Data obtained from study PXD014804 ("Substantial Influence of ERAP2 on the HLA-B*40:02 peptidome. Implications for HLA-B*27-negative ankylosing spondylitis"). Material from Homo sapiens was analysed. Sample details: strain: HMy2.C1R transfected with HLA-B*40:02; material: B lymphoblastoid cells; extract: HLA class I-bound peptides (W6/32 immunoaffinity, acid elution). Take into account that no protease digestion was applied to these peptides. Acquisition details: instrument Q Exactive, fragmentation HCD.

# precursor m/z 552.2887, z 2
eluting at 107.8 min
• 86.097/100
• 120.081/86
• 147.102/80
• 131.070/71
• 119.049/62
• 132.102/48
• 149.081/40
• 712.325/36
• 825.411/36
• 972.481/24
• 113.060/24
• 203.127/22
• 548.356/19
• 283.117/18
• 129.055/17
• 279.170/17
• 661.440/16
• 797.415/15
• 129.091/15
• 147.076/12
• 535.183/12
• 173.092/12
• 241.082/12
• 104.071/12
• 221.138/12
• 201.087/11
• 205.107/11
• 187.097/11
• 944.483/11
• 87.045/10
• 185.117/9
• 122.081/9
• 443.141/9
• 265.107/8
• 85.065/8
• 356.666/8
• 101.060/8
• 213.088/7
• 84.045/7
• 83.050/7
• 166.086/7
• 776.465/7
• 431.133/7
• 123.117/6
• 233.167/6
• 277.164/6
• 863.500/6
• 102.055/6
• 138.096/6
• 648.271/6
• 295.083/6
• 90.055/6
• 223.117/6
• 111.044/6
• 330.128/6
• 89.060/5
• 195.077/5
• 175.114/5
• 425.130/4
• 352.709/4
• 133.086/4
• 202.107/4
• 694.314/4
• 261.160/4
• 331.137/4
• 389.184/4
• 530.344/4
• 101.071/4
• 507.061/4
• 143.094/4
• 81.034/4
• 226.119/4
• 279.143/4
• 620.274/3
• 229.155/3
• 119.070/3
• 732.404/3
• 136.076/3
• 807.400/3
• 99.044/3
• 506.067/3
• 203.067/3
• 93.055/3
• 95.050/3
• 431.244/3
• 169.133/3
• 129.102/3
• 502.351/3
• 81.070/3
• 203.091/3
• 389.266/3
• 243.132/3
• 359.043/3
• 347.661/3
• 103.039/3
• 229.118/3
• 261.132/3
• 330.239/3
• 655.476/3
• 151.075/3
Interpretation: [Gln->pyro-Glu]-QESDLRLFL
Assignment confidence: 0.99
Theoretical neutral mass: 1102.5659 Da
Precursor error: -2.7 ppm
Explained intensity: 41%
Bond coverage: 7 of 8
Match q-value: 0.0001
Neutral mass: 1102.563 Da
Order not fixed by the main ion series: Q1-E2
Peak assignments: y1 at 132.10, y2 at 279.17, y4 at 548.36, y5 at 661.44, y6 at 776.47, y7 at 863.50, b2 at 241.08, b4 at 443.14, b6 at 712.33, b6++ at 356.67, b7 at 825.41, b8 at 972.48, y2-H2O at 261.16, y4-H2O at 530.34, b4-H2O at 425.13, b6-H2O at 694.31, b6-H2O++ at 347.66, b7-H2O at 807.40, a1 at 84.05, a2 at 213.09, a7 at 797.42, a8 at 944.48, Imm-L/I at 86.10, Imm-Q at 101.07, Imm-E at 102.06, Imm-F at 120.08